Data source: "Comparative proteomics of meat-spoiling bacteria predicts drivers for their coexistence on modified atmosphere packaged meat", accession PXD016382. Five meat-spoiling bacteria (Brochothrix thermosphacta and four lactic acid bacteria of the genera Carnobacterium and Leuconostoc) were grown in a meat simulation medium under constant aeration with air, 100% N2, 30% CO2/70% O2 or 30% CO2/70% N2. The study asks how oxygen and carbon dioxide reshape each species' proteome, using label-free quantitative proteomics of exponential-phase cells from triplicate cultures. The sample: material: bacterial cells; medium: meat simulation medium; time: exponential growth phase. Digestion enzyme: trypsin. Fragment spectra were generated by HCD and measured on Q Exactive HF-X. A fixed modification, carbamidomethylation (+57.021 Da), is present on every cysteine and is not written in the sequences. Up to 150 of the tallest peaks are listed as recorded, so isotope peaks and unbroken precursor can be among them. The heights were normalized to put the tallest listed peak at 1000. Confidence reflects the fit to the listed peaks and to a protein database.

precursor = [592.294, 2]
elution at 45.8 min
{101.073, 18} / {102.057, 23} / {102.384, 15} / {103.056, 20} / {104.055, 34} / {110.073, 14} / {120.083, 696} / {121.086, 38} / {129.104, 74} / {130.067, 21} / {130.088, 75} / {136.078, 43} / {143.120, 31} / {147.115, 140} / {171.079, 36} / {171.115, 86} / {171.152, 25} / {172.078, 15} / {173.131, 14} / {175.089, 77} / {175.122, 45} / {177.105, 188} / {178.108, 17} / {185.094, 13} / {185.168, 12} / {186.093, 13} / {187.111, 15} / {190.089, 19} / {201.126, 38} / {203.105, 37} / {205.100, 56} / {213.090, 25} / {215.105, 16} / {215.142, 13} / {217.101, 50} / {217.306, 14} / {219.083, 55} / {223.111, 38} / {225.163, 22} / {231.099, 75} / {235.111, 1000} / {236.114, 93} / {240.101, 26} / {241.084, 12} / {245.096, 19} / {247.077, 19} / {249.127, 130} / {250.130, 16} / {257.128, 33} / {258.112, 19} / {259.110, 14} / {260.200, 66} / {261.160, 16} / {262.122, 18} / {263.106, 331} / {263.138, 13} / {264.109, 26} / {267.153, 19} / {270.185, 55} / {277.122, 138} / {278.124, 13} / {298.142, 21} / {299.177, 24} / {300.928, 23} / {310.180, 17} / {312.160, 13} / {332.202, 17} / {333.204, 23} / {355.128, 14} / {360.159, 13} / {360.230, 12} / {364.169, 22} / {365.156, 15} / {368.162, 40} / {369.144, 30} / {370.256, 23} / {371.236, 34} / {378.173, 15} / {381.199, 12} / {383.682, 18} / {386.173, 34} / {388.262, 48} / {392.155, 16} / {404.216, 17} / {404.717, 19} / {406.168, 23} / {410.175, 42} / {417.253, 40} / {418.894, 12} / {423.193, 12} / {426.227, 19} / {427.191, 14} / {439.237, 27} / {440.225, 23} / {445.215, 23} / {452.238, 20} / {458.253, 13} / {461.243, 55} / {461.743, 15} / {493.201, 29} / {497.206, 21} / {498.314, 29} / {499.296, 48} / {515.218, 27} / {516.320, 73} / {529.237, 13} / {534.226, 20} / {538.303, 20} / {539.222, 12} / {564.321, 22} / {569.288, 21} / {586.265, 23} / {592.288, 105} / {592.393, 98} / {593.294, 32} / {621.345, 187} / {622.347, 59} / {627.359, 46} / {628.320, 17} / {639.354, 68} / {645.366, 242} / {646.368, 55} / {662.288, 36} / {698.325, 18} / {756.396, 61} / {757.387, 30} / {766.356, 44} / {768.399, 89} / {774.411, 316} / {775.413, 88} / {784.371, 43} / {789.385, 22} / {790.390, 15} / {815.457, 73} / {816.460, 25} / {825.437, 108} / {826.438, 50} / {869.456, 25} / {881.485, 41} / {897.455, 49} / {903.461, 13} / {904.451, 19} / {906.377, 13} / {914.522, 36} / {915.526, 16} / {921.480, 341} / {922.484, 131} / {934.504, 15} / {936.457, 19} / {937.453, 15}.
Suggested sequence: DFFEEQQIK (99%)
Mods: none; Intensity explained: 59%; Bonds covered: 7 of 8; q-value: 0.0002; From protein: DeoR/GlpR transcriptional regulator (iolR, A0A1D2KT05); Position in protein: 239-247; Order taken from the database: D1-F2
Assignments: 101.073 [immonium Q], 102.057 [immonium E], 120.083 [immonium F], 121.086 [immonium F iso1], 129.104 [y1-H2O], 130.088 [y1-NH3], 147.115 [y1], 235.111 [a2], 236.114 [a2 iso1], 240.101 [int EQ-H2O], 245.096 [b2-H2O], 249.127 [int FE-CO], 250.130 [int FE-CO iso1], 257.128 [int QQ], 258.112 [int EQ], 259.110 [int FE-H2O], 260.200 [y2], 263.106 [b2], 264.109 [b2 iso1], 277.122 [int FE], 278.124 [int FE iso1], 368.162 [int EQQ-H2O], 371.236 [y3-NH3], 386.173 [int EQQ], 388.262 [y3], 406.168 [int FEE], 410.175 [b3], 452.238 [y7-H2O(2+)], 461.243 [y7(2+)], 461.743 [y7(2+) iso1], 499.296 [y4-NH3], 515.218 [int EEQQ], 516.320 [y4], 534.226 [int FEEQ], 539.222 [b4], 627.359 [y5-H2O], 645.366 [y5], 646.368 [y5 iso1], 756.396 [y6-H2O], 757.387 [y6-NH3], 774.411 [y6], 775.413 [y6 iso1], 903.461 [y7-H2O], 904.451 [y7-NH3], 906.377 [b7-H2O], 921.480 [y7], 922.484 [y7 iso1]
Probable second peptide in the scan: VAVVGMGPIVNK (2+, m/z 592.35): 171.115 [b2], 261.160 [y2], 270.185 [b3], 360.230 [y3], 815.457 [y8], 914.522 [y9]